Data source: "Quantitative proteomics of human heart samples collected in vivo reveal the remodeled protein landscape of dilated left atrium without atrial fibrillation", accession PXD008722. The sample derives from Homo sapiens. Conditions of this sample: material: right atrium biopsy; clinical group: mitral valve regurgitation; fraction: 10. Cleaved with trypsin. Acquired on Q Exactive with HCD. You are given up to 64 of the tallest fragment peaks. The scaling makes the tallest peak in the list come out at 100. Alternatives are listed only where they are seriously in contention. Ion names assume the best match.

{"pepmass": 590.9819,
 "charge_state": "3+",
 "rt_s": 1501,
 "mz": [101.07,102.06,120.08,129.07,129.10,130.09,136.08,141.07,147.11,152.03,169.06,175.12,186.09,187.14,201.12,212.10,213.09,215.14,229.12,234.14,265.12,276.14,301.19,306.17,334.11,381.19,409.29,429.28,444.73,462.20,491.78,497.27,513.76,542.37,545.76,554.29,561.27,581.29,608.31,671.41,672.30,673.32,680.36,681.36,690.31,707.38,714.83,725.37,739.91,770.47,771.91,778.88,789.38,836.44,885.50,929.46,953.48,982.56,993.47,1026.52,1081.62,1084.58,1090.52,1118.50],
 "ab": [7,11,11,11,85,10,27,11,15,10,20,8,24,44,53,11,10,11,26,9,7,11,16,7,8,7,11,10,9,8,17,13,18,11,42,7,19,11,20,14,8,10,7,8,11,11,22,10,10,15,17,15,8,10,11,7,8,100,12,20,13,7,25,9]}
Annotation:
102.06,imm E
129.10,y1-H2O
130.09,y1-NH3
147.11,y1
201.12,a2
229.12,b2
301.19,y3
334.11,int GEM[Oxidation]
429.28,y4
462.20,int GEM[Oxidation]K
491.78,y9++
542.37,y5
554.29,int PDVEI
671.41,y6
672.30,b6-H2O
690.31,b6
739.91,y14-CH4SO++
770.47,y7
771.91,y14++
789.38,b7
836.44,y15++
885.50,y8
982.56,y9
1081.62,y10
Best candidate: VEGEM[Oxidation]KVPDVEIKGPK (secure)
Modified residues: oxidation on M5 | Calculated mass: 1769.9233 Da | Precursor error: +0.3 ppm | Explained intensity: 47% | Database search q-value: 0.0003 | From protein: Neuroblast differentiation-associated protein AHNAK (AHNAK, Q09666) | Location: 1220-1235 | Precursor neutral mass: 1769.924 Da | Stretches of unproven order: G3-K6, G14-P15